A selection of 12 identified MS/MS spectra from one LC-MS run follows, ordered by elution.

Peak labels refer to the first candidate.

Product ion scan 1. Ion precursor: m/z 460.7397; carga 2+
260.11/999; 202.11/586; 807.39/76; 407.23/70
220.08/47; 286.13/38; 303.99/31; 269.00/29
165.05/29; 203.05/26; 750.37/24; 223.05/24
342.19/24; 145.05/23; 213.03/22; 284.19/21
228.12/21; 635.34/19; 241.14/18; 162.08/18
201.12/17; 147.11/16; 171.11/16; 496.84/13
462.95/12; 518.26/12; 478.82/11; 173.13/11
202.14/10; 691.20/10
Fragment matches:
147.11 → y1
407.23 → y3
635.34 → y5
750.37 → y6
807.39 → y7
171.11 → b2
518.26 → y4-H2O
Call: LGDVEPYK [90%]
Mods: none
Formula: C42H65N9O14

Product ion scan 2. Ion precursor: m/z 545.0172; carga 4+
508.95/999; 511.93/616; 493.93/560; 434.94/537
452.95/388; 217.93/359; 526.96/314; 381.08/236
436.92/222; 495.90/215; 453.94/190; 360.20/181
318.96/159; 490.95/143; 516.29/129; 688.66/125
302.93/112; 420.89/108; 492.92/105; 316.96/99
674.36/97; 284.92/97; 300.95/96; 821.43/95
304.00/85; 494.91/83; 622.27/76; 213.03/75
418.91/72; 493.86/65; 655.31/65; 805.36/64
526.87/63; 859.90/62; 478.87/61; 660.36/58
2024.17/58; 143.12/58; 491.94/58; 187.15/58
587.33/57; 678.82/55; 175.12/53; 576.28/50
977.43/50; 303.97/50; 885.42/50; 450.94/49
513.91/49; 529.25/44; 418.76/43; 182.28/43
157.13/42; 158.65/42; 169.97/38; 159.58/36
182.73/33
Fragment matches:
175.12 → y1
360.20 → y3
516.29 → y5
587.33 → y6
674.36 → y7
821.43 → y8
688.66 → y19+++
678.82 → b12++
859.90 → b16++
187.15 → a2
Call: LTGHHETSNIHEFSAGVANR [90%]
Mods: none
Formula: C92H141N31O31

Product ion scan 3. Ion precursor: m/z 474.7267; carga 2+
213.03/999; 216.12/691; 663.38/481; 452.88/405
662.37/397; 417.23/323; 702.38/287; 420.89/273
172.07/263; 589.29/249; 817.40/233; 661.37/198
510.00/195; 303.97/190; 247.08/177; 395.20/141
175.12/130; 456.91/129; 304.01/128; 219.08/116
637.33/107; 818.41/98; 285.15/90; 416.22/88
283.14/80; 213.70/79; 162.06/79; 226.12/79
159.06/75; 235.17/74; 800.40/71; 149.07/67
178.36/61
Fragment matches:
175.12 → y1
589.29 → y5
702.38 → y6
817.40 → y7
247.08 → b2
219.08 → a2
Call: MDIDAVER [95%]
Mods: none
Formula: C38H65N11O15S

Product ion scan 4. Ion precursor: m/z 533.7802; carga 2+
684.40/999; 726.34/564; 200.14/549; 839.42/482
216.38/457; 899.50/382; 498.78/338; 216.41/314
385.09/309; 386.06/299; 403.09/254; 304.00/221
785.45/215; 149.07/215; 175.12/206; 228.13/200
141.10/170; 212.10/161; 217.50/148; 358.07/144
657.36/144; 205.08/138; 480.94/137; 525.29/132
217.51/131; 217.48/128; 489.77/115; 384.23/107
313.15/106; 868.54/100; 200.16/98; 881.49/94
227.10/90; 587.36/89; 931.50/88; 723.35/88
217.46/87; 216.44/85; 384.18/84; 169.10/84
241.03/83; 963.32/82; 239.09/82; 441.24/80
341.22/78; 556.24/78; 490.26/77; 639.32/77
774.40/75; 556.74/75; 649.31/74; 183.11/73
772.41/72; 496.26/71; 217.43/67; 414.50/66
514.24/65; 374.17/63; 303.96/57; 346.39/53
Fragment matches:
175.12 → y1
639.32 → y5
726.34 → y6
839.42 → y7
228.13 → b2
341.22 → b3
200.14 → a2
Call: NLISTAYER [95%]
Mods: none
Formula: C46H75N13O16

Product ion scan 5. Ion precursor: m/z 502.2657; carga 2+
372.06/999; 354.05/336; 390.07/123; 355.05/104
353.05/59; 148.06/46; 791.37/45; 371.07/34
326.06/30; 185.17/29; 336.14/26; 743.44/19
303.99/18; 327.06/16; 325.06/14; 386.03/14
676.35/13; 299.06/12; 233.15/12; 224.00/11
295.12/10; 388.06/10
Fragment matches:
676.35 → y5
791.37 → y6
185.17 → a2
Call: LVDVIC(+57.02)ER [90%]
Mods: carbamidomethylation on C6
Formula: C42H74N12O14S

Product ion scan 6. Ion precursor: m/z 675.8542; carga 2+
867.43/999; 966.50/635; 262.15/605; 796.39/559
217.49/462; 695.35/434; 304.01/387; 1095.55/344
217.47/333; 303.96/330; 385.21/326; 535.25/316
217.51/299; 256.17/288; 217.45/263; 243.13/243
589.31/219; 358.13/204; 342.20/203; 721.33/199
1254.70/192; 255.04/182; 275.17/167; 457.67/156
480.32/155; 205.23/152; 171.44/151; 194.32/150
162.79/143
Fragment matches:
262.15 → y2
695.35 → y6
796.39 → y7
867.43 → y8
966.50 → y9
1095.55 → y10
256.17 → b3
385.21 → b4
243.13 → int LE
342.20 → int LEV
Call: AALEVATGQTFSR [99%]
Mods: none
Formula: C58H95N17O20

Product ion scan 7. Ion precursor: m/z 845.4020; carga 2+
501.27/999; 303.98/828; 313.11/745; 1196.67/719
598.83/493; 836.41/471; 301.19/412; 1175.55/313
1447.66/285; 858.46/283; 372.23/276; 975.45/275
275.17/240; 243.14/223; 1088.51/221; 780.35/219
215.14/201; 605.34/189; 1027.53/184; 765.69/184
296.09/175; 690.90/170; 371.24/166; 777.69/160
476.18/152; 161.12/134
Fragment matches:
275.17 → y2
501.27 → y4
975.45 → y8
1088.51 → y9
1175.55 → y10
1447.66 → y13
243.14 → b2
780.35 → y14-NH3++
215.14 → a2
836.41 → precursor-H2O++
Call: LESGQSIDDLMPEQK [90%]
Mods: none
Formula: C70H116N18O28S

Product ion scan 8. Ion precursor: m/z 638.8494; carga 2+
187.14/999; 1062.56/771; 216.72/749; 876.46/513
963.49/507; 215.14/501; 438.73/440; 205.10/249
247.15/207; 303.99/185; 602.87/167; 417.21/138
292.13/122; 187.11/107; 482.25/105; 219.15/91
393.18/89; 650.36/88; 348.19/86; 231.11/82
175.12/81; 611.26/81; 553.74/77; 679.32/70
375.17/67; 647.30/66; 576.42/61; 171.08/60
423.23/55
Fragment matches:
175.12 → y1
650.36 → y5
876.46 → y7
438.73 → y7++
963.49 → y8
482.25 → y8++
1062.56 → y9
215.14 → b2
187.14 → a2
187.11 → int VS
Call: TIVSPENITFR [99%]
Mods: none
Formula: C57H93N15O18

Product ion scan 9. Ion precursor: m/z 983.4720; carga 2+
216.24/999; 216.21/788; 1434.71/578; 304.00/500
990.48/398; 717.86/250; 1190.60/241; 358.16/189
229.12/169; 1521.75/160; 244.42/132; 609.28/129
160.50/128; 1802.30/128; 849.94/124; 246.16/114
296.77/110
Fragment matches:
990.48 → y9
1190.60 → y11
1434.71 → y13
717.86 → y13++
1521.75 → y14
229.12 → b2
358.16 → b3
Call: VEESSPFSLDETSVNGIR [90%]
Mods: none
Formula: C83H132N22O33

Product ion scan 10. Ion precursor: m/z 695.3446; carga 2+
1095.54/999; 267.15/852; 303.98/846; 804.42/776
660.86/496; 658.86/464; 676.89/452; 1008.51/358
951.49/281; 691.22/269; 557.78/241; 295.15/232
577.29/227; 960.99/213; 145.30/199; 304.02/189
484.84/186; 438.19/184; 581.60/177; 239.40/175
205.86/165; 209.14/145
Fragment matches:
577.29 → y5
804.42 → y8
951.49 → y9
1008.51 → y10
1095.54 → y11
295.15 → b2
267.15 → a2
Call: FFSGFGGLTETAR [90%]
Mods: none
Formula: C64H92N16O19

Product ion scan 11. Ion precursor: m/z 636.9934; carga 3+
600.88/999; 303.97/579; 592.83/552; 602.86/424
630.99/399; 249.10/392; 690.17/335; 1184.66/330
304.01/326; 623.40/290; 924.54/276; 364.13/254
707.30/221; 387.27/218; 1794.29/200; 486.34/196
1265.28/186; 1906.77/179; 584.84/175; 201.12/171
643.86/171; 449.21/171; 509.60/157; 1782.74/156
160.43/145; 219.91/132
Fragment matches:
387.27 → y3
486.34 → y4
623.40 → y5
924.54 → y8
1184.66 → y10
592.83 → y10++
249.10 → b2-H2O
364.13 → b3-H2O
707.30 → b6-H2O
630.99 → precursor-H2O+++
Call: EHDIETPYGMLHVVIR [90%]
Mods: none
Formula: C85H133N23O25S

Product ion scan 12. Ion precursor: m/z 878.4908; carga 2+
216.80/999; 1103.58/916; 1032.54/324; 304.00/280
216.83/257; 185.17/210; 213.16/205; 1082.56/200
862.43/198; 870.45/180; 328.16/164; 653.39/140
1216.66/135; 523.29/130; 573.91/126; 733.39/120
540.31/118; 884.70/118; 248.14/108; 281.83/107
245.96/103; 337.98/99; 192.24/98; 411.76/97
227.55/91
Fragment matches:
733.39 → y6
862.43 → y7
1032.54 → y9
1103.58 → y10
1216.66 → y11
213.16 → b2
540.31 → b5
653.39 → b6
523.29 → b5-NH3
185.17 → a2
328.16 → int VNN
Call: LVVNNIAGIEEVNMIK [90%]
Mods: none
Formula: C77H134N20O24S

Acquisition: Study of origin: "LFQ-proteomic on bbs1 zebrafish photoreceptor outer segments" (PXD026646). Biological source: Danio rerio. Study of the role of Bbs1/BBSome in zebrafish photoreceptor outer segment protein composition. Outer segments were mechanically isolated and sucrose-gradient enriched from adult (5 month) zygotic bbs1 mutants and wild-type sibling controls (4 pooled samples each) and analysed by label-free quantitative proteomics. Digested with trypsin. Recorded with HCD fragmentation (instrument: Q Exactive HF).